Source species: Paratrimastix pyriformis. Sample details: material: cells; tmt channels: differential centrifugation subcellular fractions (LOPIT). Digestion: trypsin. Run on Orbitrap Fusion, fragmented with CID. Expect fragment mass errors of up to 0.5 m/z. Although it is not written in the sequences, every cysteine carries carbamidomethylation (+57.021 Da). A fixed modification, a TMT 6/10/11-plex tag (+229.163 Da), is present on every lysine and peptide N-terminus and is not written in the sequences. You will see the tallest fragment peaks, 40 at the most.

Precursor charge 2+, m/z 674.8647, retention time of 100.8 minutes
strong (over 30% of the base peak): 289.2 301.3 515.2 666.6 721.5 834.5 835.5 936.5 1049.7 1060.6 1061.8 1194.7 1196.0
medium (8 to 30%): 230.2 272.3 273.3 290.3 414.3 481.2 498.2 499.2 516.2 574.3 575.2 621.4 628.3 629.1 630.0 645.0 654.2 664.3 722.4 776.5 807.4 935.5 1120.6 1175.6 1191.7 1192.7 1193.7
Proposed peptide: ALCFLPENR, 0.99
Modified residues: only the fixed ones
Calculated monoisotopic mass: 1347.7172 Da
Precursor mass error: -1.7 ppm
Matched intensity: 31%
Bonds covered: 6 of 8
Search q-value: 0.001
Protein match: WD repeat protein 61 (PAPYR_2648, A0ABQ8UQR9)
Observed mass: 1347.715 Da
Order not shown by the fragments: P6-E7, N8-R9
Fragment ions:
289.2: y2 +NR
515.2: y4 +PE
628.3: y5 +L
935.5: y7 +CF
301.3: b1 +A
414.3: b2 +L
574.3: b3 +C
721.5: b4 +F
834.5: b5 +L
1060.6: b7 +PE
498.2: y4-17